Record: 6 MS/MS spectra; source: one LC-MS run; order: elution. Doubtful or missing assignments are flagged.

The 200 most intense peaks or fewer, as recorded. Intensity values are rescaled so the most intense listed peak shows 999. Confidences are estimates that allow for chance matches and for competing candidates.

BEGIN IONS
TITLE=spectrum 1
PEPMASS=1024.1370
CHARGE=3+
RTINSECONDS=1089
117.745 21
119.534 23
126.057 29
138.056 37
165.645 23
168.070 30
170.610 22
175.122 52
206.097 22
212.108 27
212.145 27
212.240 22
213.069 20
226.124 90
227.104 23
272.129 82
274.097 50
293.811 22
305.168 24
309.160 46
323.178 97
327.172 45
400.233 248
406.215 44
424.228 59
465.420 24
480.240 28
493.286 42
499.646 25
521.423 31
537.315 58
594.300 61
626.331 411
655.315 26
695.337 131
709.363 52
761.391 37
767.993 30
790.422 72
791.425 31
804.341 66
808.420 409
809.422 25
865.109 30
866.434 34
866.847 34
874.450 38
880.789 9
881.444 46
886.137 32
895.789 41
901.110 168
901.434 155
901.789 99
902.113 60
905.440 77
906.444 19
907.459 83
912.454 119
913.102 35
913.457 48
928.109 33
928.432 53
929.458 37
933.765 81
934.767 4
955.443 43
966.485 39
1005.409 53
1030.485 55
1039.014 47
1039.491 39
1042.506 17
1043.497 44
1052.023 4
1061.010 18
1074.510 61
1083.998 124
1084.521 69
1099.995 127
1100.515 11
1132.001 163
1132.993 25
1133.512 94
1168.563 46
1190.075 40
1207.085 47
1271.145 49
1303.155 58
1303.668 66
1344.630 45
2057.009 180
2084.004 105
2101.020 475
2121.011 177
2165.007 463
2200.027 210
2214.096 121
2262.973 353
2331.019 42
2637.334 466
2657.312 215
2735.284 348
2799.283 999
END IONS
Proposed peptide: VGDPPQTLPEEPM[+15.9949]EVQGAERTS[+79.9663]PEPQR
Assignment confidence: 80%
Other possibilities: VGDPPQTLPEEPM[+15.9949]EVQGAERT[+79.9663]SPEPQR (prob. 10%)
The fragments leave the site open.
Source protein: Large proline-rich protein BAG6 (Bag6, Q9Z1R2) | Protein's organism: Mus musculus
Fragment matches (first sequence): 2799.283 [y24+], 2165.007 [y19-H3PO4+], 626.331 [y5+], 808.420 [b8+], 2262.973 [y19+], 2735.284 [y24-CH4SO+], 400.233 [y3+], 1132.001 [y19++], 695.337 [b7+], 1099.995 [y19-CH4SO++], 2214.096 [b21-CH4SO+], 272.129 [b3+], 933.765 [y24+++], 905.440 [y16-H3PO4++], 790.422 [b8-H2O+], 594.300 [b6+], 175.122 [y1+], 1190.075 [y21-H3PO4++], 791.425 [b8-H2O+ iso1], 809.422 [b8+ iso1]

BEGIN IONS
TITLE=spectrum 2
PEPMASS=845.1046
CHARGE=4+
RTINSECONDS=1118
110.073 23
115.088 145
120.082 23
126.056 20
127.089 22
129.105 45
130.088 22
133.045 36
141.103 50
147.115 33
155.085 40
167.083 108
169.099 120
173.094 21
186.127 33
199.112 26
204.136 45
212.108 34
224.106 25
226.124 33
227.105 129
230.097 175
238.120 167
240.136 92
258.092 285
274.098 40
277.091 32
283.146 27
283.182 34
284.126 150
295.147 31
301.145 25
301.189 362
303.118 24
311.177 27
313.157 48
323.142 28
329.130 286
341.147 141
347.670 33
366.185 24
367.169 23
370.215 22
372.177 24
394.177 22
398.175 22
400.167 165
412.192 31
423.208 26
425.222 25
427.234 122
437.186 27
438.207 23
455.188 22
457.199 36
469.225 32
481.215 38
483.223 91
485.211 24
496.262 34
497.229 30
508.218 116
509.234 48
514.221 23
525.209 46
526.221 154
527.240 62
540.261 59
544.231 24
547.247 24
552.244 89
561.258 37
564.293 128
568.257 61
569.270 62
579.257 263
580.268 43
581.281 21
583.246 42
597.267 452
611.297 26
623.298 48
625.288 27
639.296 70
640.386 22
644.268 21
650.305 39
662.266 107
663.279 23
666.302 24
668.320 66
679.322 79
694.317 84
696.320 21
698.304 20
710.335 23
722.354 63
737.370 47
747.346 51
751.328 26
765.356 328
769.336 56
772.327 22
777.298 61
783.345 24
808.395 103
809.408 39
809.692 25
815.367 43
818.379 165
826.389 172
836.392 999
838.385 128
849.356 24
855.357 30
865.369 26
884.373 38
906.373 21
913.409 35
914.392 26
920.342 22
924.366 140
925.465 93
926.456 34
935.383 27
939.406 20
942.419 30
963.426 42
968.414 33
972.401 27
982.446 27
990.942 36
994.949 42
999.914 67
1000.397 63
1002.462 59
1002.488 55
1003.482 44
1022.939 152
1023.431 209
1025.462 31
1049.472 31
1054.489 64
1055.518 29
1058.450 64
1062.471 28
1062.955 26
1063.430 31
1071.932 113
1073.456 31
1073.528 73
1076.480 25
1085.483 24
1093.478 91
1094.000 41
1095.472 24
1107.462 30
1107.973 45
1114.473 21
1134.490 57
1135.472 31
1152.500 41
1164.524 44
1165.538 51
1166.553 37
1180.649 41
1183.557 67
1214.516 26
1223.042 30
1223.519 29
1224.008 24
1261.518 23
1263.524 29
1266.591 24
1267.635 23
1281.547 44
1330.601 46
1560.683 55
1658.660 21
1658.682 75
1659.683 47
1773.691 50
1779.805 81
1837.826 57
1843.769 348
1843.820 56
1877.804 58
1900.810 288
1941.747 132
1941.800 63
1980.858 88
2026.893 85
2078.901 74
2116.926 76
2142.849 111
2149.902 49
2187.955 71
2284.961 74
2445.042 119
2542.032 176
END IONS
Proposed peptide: GGPEGGAAPAAPC[+57.0215]AAGSGPADTEM[+15.9949]EEVFDHGS[+79.9663]PGK
Assignment confidence: 99%
Calculated monoisotopic mass: 3376.3650 Da | Source protein: SWI/SNF-related matrix-associated actin-dependent regulator of chromatin subfamily A member 5 (Smarca5, Q91ZW3) | Protein's organism: Mus musculus | Order not fixed by the main ion series: G1-P3, P12-C13, G16-S17, P19-A20, T22-E26, G31-S32
Fragment matches: 836.392 [b11+], 597.267 [b8+], 301.189 [y3+], 1843.769 [y17-H3PO4+], 765.356 [b10+], 1900.810 [y18-H3PO4+], 329.130 [internal-APC[+57.0215]], 258.092 [internal-PC[+57.0215]], 579.257 [b8-H2O+], 1023.431 [y9+], 2542.032 [y24+], 230.097 [internal-PC[+57.0215]-CO], 826.389 [y8-H3PO4+], 818.379 [b11-H2O+], 400.167 [internal-FDH], 526.221 [b7+], 1022.939 [y20-H3PO4++], 284.126 [internal-GPE], 341.147 [b4+], 924.366 [y8+], 1941.747 [y17+], 227.105 [internal-PE], 564.293 [y6-H3PO4+], 427.234 [y5-H3PO4+], 169.099 [internal-AP], 508.218 [b7-H2O+], 1071.932 [y20++], 2142.849 [y20+], 662.266 [y6+], 808.395 [a11+], 925.465 [y9-H3PO4+], 240.136 [internal-AAP], 483.223 [internal-PEGGAA], 1093.478 [b13+], 694.317 [b9+], 679.322 [y7-H3PO4+], 999.914 [y18++], 1183.557 [y11-H3PO4+], 1058.450 [y21-H3PO4++], 1054.489 [y10-H3PO4+], 569.270 [a8+], 568.257 [internal-PAAPC[+57.0215]A], 777.298 [y7+], 1560.683 [y14-H3PO4+], 747.346 [b10-H2O+], 141.103 [internal-AP-CO], 1773.691 [y15+], 1330.601 [y12-H3PO4+], 525.209 [y5+], 1107.973 [y21++ iso1], 204.136 [y2+], 1164.524 [b14+], 133.045 [C(cam) immonium], 212.108 [b3+], 147.115 [y1+], 1063.430 [y20-NH3++], 1107.462 [y21++], 1263.524 [y11-H2O+], 323.142 [b4-H2O+], 437.186 [b6-H2O+], 110.073 [H immonium], 120.082 [F immonium], 514.221 [internal-PADTE], 455.188 [b6+], 398.175 [b5+], 130.088 [y1-NH3+], 370.215 [y4-H3PO4+], 644.268 [y6-H2O+], 1658.660 [y14+]

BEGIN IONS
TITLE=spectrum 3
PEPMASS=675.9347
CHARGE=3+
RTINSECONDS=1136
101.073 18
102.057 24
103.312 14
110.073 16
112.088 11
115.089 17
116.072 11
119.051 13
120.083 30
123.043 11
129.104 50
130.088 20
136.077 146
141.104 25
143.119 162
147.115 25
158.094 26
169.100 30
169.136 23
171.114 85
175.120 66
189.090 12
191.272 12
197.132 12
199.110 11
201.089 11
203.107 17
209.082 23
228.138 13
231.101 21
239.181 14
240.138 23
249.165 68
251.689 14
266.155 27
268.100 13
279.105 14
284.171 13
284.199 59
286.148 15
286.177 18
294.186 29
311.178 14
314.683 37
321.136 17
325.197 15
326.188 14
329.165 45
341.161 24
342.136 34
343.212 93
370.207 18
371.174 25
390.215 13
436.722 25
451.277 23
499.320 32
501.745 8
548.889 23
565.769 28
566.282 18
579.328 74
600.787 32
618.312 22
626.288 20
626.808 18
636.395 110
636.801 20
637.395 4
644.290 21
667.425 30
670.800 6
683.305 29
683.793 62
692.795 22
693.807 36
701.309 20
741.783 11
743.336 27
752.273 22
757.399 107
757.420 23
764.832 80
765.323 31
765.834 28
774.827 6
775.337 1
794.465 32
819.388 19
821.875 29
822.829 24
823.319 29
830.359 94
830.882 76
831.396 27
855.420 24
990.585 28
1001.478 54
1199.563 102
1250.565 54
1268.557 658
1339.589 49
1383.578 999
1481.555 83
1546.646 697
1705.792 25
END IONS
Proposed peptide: GLLY[+79.9663]DS[+79.9663]SEEDEERPAR
Assignment confidence: 60%
Other possibilities: GLLY[+79.9663]DSS[+79.9663]EEDEERPAR (prob. 30%); GLLYDS[+79.9663]S[+79.9663]EEDEERPAR (prob. 5%)
The fragments leave the site open.
Source protein: DNA replication licensing factor MCM2 (Mcm2, P97310) | Protein's organism: Mus musculus
Fragment matches (first sequence): 143.119 [a2+], 136.077 [Y immonium], 757.399 [y6+], 343.212 [y3+], 171.114 [b2+], 1481.555 [y12-H2O+], 175.120 [y1+], 284.199 [b3+], 1001.478 [y8+], 314.683 [y5++], 499.320 [y4+], 158.094 [y1-NH3+], 436.722 [y7++], 822.829 [y13-H3PO4++], 102.057 [E immonium], 701.309 [y12-H3PO4++], 326.188 [y3-NH3+], 741.783 [y12-NH3++], 112.088 [R-NH3 immonium]

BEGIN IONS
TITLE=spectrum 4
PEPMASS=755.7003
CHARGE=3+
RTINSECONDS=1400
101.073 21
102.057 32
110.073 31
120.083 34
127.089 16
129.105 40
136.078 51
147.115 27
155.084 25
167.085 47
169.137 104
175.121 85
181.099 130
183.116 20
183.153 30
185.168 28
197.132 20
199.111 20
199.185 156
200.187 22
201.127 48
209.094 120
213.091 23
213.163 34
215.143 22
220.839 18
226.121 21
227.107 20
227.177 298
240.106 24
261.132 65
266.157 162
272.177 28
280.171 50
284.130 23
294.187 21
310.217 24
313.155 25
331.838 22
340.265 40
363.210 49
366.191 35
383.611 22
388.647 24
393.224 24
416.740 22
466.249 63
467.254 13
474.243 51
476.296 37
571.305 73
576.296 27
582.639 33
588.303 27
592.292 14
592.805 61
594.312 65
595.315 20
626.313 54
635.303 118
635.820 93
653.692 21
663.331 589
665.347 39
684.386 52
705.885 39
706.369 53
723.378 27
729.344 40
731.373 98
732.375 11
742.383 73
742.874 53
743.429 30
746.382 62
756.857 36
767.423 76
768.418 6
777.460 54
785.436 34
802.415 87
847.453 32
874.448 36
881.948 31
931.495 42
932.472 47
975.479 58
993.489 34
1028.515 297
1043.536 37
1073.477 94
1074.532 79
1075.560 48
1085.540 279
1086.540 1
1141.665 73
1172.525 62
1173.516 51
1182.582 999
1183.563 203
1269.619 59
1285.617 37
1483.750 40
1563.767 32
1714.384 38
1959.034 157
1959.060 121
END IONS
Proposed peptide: [-17.0265]-QPPVS[+79.9663]PLTLSPGPEAHQGFSR
Assignment confidence: 99%
Calculated monoisotopic mass: 2264.0627 Da | Source protein: CREB-regulated transcription coactivator 3 (Crtc3, Q91X84) | Protein's organism: Mus musculus | Order not fixed by the main ion series: Q1-P2, P3-S5, P6-L7, T8-L9, P13-E14, G18-S20
Fragment matches: 1182.582 [y11+], 1028.515 [y9+], 1085.540 [y10+], 1959.034 [y19-H3PO4+], 181.099 [a2+], 209.094 [b2+], 635.303 [y12++], 731.373 [y6+], 802.415 [y7+], 175.121 [y1+], 742.383 [y14++], 571.305 [b6-H3PO4+], 594.312 [y5+], 466.249 [y4+], 1269.619 [y12+], 626.313 [y12-H2O++], 684.386 [b7-H3PO4+], 474.243 [b5-H3PO4+], 931.495 [y18-H3PO4++], 1483.750 [y14+], 366.191 [y6++], 120.083 [F immonium], 785.436 [b8-H3PO4+], 993.489 [b19-H2O++], 847.453 [y16++], 102.057 [E immonium], 110.073 [H immonium], 881.948 [y17-H3PO4++], 576.296 [y5-H2O+], 284.130 [internal-GPE], 294.187 [internal-PPV], 101.073 [Q immonium], 595.315 [y5+ iso1], 467.254 [y4+ iso1], 732.375 [y6+ iso1], 1086.540 [y10+ iso1]

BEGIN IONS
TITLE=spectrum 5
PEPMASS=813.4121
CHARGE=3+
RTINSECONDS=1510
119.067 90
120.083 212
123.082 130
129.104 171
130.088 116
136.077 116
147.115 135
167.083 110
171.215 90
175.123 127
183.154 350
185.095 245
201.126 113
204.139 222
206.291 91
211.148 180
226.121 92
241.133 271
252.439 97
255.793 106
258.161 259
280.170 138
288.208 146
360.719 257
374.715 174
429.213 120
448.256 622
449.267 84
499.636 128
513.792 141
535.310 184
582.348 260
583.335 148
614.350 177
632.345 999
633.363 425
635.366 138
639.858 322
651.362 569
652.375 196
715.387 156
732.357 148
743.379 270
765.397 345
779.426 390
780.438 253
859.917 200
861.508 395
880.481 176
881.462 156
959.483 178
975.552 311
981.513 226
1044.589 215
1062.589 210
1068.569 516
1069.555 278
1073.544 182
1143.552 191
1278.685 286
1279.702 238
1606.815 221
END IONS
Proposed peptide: TRPGAVS[+79.9663]PLNSPLSTTFPSPFGK
Assignment confidence: 90%
Calculated monoisotopic mass: 2437.2043 Da | Source protein: Triple functional domain protein (Trio, Q0KL02) | Protein's organism: Mus musculus | Order not fixed by the main ion series: T1-R2, P3-V6, S7-L9, N10-S11, P12-S14, P18-S19, P20-F21
Fragment matches: 632.345 [y6+], 448.256 [y4+], 651.362 [b7-H3PO4+], 861.508 [b9-H3PO4+], 779.426 [y7+], 975.552 [b10-H3PO4+], 1278.685 [y12+], 241.133 [b2-NH3+], 582.348 [b6+], 258.161 [b2+], 981.513 [y9+], 204.139 [y2+], 120.083 [F immonium], 1062.589 [b11-H3PO4+], 959.483 [b9+], 374.715 [b8-H3PO4++], 129.104 [y1-H2O+], 147.115 [y1+], 130.088 [y1-NH3+], 226.121 [internal-PGA]

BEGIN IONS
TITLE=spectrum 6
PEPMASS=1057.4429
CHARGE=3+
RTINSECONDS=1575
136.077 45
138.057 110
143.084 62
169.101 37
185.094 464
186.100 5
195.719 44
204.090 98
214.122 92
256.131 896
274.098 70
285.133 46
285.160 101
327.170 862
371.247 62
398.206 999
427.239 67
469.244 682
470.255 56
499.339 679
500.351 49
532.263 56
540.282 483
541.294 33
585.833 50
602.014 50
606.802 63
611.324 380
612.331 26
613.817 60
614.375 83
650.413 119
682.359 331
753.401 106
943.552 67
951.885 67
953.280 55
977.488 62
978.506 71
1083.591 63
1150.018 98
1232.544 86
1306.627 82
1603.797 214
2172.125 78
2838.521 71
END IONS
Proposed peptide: AAAAAAAAAAAAGDSDSWDADT[+79.9663]FS[+79.9663]MEDPVRK
Assignment confidence: 15%
Other possibilities: AAAAAAAAAAAAGDSDS[+79.9663]WDADTFS[+79.9663]MEDPVRK (prob. 15%); AAAAAAAAAAAAGDS[+79.9663]DSWDADTFS[+79.9663]MEDPVRK (prob. 15%); AAAAAAAAAAAAGDSDS[+79.9663]WDADT[+79.9663]FSMEDPVRK (prob. 5%)
The fragments leave the site open.
Fragment matches (first sequence): 499.339 [y4+], 285.160 [b4+], 214.122 [b3+], 143.084 [b2+]

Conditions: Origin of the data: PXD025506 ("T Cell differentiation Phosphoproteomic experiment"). Organism: Mus musculus. Experimental condition: strain: D10.G4.1 T cell line; material: CD4+ T cells; time: 10 min; medium: RPMI 1640 with 10% fetal bovine serum and IL-2; extract: Fe-NTA phosphopeptide enrichment of tryptic digest. Digestion enzyme: trypsin. The measurements were made on Q Exactive HF.